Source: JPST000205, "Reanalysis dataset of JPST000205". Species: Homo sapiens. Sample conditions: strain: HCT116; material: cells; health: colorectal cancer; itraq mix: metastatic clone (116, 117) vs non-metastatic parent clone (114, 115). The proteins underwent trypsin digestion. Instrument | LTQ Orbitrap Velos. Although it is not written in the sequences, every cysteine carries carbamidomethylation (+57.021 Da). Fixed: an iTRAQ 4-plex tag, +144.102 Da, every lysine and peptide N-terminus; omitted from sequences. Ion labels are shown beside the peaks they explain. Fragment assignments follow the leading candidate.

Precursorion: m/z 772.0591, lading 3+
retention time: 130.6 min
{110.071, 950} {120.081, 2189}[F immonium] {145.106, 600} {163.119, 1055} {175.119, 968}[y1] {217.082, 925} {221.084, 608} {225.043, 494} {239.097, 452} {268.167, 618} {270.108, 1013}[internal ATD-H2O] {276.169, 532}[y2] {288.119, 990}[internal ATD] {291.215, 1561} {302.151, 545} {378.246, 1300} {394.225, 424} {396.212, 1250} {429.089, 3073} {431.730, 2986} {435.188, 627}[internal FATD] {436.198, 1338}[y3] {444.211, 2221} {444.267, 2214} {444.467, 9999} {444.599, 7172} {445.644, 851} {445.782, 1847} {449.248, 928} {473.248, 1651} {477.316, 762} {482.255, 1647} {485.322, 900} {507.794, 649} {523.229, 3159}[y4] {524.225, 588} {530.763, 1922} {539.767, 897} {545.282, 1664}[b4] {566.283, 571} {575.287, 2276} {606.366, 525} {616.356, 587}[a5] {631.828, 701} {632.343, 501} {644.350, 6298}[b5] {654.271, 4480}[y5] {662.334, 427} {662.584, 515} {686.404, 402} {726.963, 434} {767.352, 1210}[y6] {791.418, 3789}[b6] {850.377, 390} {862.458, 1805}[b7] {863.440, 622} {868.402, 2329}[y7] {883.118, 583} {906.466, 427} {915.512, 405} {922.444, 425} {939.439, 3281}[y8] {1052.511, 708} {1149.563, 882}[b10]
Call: TQGNVFATDAILATLMSCTR
Probability correct: 99%
Other contenders: none
Modifications: only the fixed ones
Precursor mass error: -1.0 ppm
Matched intensity: 38%
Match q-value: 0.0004
From protein: Eukaryotic translation initiation factor 3 subunit D (EIF3D, O15371)
Protein positions: 241-260